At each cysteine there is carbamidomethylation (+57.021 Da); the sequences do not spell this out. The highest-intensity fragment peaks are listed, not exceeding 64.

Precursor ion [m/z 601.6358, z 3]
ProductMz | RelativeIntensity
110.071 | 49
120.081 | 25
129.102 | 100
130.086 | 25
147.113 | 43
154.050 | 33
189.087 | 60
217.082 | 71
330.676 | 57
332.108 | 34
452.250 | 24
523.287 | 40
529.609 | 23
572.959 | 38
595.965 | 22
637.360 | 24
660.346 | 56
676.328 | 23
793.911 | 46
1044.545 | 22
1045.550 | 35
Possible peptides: {"SEDAEKVAEAIHAGTFK": 0.90}
Formula: C78H123N21O28; Cleavages seen: 7 of 16; Observed mass: 1801.886 Da
Fragment annotation: 129.102 y1-H2O+ | 217.082 b2+ | 189.087 a2+ | 330.676 y6++ | 660.346 y6+ | 110.071 imm H | 793.911 y15++ | 147.113 y1+ | 523.287 y5+ | 332.108 b3+ | 120.081 imm F | 130.086 y1-NH3+ | 452.250 y4+ | 529.609 y15+++ | 676.328 b13++ | 1044.545 y10+ | 595.965 precursor-NH3+++

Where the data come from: The sample: material: biological traces on historical clothing; extract: SDS-PAGE single band, trypsin digest. Peptides were generated by digestion with trypsin. Spectra from Orbitrap Astral.